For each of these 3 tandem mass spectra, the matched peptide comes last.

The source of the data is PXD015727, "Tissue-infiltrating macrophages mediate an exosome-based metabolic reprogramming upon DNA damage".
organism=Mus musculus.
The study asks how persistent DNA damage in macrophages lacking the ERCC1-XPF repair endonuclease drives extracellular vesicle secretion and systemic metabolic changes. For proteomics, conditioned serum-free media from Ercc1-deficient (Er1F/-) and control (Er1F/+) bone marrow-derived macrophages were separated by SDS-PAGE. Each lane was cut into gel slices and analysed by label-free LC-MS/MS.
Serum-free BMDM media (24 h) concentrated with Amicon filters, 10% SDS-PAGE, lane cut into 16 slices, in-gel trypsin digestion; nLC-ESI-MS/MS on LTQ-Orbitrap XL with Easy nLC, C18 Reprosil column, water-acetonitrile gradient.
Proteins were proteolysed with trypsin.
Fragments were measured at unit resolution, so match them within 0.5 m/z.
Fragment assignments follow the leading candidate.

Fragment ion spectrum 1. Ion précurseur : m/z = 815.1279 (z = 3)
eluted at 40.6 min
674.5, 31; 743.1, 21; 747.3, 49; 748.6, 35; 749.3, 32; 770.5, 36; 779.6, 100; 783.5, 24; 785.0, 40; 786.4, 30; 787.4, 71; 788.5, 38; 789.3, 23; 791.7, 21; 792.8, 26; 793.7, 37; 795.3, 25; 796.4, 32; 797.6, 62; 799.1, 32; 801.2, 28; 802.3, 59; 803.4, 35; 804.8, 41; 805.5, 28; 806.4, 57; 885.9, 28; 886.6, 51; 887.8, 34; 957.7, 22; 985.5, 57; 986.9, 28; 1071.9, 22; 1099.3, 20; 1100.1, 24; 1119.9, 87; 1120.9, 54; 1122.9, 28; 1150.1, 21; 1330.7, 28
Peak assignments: y6 = 674.5; y20(3+) = 748.6; b14(2+) = 779.6; y21(3+) = 786.4; y7 = 787.4; y7 M+1 = 788.5; b16(2+) = 885.9; y8 = 886.6; y17(2+) = 957.7; y9 = 985.5; y19(2+) = 1071.9; b20(2+) = 1100.1; b12 = 1330.7
Top candidate: SLTLDTKDLTIEKVVINGQEVK
Estimated confidence: 90%
Mods: none
Elemental formula: C107H187N27O37
Theoretical neutral mass: 2442.3581 Da
Error: +1.5 ppm
Backbone bonds with an ion: 10 of 21
Observed mass: 2442.362 Da
Order not fixed by the main ion series: L4-D5, T6-E12, N17-E20, V21-K22

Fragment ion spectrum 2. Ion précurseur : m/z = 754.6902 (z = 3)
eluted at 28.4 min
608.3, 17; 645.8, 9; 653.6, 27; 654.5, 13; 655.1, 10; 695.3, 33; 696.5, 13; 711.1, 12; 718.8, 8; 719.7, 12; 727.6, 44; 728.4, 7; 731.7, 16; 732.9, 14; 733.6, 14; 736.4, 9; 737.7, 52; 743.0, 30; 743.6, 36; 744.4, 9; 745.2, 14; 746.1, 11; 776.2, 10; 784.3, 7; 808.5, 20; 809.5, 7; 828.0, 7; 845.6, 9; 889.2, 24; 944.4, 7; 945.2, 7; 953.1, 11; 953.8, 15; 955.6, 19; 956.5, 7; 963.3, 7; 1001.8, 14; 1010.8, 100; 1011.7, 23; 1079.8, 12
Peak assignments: y6 = 608.3; y7 = 695.3; b12-H2O(2+) = 718.8; b12(2+) = 727.6; b13(2+) = 784.3; y8 = 808.5; y8 M+1 = 809.5; b14(2+) = 828.0; y15(2+) = 845.6; y16(2+) = 889.2; y17(2+) = 953.1; y9 = 955.6; y9 M+1 = 956.5; y18(2+) = 1010.8
Top candidate: NQDQSNLKDTYM[Oxidation]LSSTVSSK
Estimated confidence: 90%
Mods: oxidation on M12
Elemental formula: C92H152N26O38S
Theoretical neutral mass: 2261.0482 Da
Error: +0.3 ppm
Backbone bonds with an ion: 8 of 19
Observed mass: 2261.049 Da
Order not fixed by the main ion series: N1-Q2, N6-Y11, S15-K20

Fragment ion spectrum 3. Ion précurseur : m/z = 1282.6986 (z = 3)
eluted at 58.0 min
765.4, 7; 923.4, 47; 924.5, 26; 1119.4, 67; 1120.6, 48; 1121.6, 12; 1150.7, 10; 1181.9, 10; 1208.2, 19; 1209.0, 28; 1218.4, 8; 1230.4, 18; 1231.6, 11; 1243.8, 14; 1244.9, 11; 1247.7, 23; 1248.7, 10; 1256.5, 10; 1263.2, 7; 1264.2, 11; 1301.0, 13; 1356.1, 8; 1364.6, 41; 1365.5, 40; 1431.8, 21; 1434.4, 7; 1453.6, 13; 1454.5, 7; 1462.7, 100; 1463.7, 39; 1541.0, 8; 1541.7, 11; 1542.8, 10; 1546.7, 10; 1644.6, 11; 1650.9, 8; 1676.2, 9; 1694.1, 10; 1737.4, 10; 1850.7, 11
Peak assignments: y6 = 765.4; b9 or b18(2+) = 923.4; y10 = 1119.4; y10 M+1 = 1120.6; b22(2+) = 1150.7; b23(2+) = 1208.2; b24(2+) = 1243.8; y11 = 1247.7; y11 M+1 = 1248.7; b26(2+) = 1364.6; y13 = 1431.8; y27(2+) = 1462.7; b30(2+) = 1541.7; y14 = 1546.7; b33(2+) = 1737.4; b35(2+) = 1850.7
Top candidate: SSSIASFKDPKISTSLPVLDLIDAIQPGSINYDLLK
Estimated confidence: 90%
Mods: none
Elemental formula: C174H285N41O56
Theoretical neutral mass: 3845.0714 Da
Error: +0.7 ppm
Backbone bonds with an ion: 9 of 35
Observed mass: 3845.074 Da
Order not fixed by the main ion series: S1-D9, P10-I22, P27-I30, N31-D33